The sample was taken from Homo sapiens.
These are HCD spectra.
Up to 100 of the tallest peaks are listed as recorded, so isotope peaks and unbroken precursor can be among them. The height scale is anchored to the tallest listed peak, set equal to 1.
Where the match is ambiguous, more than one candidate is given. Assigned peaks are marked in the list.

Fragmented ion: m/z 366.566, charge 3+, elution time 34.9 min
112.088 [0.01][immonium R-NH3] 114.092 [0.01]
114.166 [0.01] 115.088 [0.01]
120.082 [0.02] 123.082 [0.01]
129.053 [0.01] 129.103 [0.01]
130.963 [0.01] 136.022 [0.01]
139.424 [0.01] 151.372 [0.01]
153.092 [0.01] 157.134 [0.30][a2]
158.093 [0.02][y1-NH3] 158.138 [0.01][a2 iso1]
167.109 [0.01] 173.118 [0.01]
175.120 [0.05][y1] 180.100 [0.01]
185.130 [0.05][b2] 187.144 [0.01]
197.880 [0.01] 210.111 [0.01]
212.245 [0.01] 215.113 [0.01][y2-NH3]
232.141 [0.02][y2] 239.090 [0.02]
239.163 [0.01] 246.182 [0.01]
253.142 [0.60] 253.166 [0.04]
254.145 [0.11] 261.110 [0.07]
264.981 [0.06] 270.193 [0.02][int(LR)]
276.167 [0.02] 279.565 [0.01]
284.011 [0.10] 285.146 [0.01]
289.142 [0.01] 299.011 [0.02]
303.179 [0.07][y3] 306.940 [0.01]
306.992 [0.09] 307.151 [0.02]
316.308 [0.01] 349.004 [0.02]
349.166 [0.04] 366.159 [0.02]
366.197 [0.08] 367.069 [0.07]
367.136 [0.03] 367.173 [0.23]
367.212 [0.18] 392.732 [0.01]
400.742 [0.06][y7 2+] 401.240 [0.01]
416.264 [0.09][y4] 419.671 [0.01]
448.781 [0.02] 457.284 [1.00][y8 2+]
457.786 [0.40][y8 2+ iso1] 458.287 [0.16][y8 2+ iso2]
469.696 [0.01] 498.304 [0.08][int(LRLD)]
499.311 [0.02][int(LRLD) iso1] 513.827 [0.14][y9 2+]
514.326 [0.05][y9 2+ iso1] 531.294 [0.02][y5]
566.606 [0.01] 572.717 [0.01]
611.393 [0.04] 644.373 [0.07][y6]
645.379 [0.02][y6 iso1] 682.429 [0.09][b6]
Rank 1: AILRLDLAGR, 99%
PTMs: none | Elemental formula: C48H88N16O13 | Theoretical neutral mass: 1096.6717 Da | Explained intensity: 56% | Cleavages seen: 9 of 9 | Precursor neutral mass: 1096.676 Da | Residues the ladder does not order: none